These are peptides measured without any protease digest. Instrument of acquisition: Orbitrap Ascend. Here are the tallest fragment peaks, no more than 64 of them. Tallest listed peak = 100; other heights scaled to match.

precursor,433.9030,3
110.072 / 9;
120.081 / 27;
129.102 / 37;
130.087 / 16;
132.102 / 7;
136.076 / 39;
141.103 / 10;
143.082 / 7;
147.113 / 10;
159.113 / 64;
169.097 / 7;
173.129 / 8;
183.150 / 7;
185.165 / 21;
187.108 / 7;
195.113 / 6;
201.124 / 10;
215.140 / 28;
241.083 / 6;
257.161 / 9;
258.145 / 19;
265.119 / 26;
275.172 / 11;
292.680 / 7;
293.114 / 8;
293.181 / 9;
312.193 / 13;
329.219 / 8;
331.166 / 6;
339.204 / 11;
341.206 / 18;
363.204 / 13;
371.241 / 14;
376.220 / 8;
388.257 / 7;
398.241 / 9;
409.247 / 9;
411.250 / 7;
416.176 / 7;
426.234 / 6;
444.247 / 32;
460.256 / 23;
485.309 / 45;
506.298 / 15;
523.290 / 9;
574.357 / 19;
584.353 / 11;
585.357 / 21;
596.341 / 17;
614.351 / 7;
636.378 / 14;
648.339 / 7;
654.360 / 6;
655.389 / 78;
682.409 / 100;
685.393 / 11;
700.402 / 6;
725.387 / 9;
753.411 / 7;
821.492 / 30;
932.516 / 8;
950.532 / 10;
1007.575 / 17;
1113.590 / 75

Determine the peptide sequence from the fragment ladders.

Precursor: m/z 433.9030; charge: 3+; neutral mass: 1298.687 Da.

From the C-terminus, the y series, with water plus one proton (19.018) as its origin:
y1 147.113: +128.095 = K
y2 275.172: +128.059 = Q
y3 376.220: +101.048 = T
y4 523.290: +147.070 = F
y5 636.378: +113.088 = L/I
y7 821.492: +185.114 = possibly G + K
y8 950.532: +129.040 = E
y9 1113.590: +163.058 = Y
From: last y ion; to: whole peptide (MH+); difference: 186.10 = possibly S + V

These singly charged ions give only part of the sequence: {186.10}YE{185.114}LFTQK. I and L are not distinguished.

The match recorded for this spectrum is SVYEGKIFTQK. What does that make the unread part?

SV weighs 186.100, for the gap of 186.10.
GK weighs 185.116, for the gap of 185.114.
The peptide's calculated mass is 1298.687 Da.

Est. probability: 99%
Marked peaks: 1113.590 y9 | 159.113 a2 | 136.076 Y immonium | 129.102 y1-H2O | 821.492 y7 | 120.081 F immonium | 258.145 y2-NH3 | 130.087 y1-NH3 | 636.378 y5 | 275.172 y2 | 950.532 y8 | 147.113 y1 | 523.290 y4 | 257.161 y2-H2O | 932.516 y8-H2O | 376.220 y3 | 169.097 b2-H2O | 187.108 b2 | 411.250 y7++